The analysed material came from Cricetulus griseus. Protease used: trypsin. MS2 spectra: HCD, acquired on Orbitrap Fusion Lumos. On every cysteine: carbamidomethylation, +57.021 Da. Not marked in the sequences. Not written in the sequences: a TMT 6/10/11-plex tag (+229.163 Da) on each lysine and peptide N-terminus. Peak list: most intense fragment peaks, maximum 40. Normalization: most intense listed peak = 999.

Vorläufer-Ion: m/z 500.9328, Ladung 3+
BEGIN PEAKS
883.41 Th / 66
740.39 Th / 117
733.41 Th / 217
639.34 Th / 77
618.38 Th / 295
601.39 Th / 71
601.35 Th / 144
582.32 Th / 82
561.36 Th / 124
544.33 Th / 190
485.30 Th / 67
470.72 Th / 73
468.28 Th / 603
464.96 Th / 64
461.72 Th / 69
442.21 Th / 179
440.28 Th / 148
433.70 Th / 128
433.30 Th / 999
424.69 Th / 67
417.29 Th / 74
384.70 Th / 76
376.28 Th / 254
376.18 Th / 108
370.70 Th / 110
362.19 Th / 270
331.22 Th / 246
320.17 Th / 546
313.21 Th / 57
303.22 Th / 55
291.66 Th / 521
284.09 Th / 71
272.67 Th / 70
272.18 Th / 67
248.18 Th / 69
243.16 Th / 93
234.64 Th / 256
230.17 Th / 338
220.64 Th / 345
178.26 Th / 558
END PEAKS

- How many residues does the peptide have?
  Number of residues: 10.

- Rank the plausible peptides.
  THNGEDGQGK, probability 0.99

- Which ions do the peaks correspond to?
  {"230.17": "intact tag", "234.64": "b2++", "272.67": "y3-NH3++", "291.66": "b3++", "303.22": "a1", "320.17": "b4++", "331.22": "b1", "376.18": "b5-NH3++", "376.28": "y1", "384.70": "b5++", "433.30": "y2", "433.70": "b6-NH3++", "440.28": "a2", "442.21": "b6++", "461.72": "b7-H2O++", "468.28": "b2", "470.72": "b7++", "544.33": "y3-NH3", "561.36": "y3", "582.32": "b3", "601.35": "y4-NH3", "618.38": "y4", "639.34": "b4", "733.41": "y5", "883.41": "b6"}

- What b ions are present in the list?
  b1, b2, b3, b4, b5, b6 and b7.

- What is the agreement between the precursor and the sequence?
  We calculate m/z 500.9317, so the error is +2.1 ppm.